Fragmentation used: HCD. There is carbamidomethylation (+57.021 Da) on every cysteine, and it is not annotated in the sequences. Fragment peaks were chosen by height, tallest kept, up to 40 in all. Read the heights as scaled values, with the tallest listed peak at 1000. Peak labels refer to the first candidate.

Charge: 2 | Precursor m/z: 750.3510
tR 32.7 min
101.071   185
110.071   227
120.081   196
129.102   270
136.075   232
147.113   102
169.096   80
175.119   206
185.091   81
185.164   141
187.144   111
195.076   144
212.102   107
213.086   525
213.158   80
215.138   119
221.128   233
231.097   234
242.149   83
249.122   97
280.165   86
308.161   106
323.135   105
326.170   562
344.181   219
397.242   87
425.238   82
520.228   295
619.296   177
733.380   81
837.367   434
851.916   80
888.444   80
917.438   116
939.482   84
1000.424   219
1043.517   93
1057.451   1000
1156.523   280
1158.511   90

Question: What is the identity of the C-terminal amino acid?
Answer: Arginine (R).

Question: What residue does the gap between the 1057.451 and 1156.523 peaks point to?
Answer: The interval measures 99.072 and matches valine (V), residue mass 99.068.

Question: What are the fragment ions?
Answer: 101.07 is immonium Q, 136.08 is immonium Y, 175.12 is y(1), 185.16 is internal-LV-CO, 187.14 is internal-TL-CO, 213.09 is b(2)-H2O, 213.16 is internal-LV, 215.14 is internal-TL, 231.10 is b(2), 326.17 is b(3)-H2O, 344.18 is b(3), 425.24 is b(4)-H2O, 520.23 is y(4), 619.30 is y(5), 837.37 is y(7), 1000.42 is y(8), 1057.45 is y(9), 1156.52 is y(10)

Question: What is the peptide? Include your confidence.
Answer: ETLVGYSMVGCQR
Assignment confidence: near certain

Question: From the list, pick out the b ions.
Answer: b2 and b3.

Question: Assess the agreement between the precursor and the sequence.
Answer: Compared with the calculated m/z (750.3527), the error amounts to -2.3 ppm.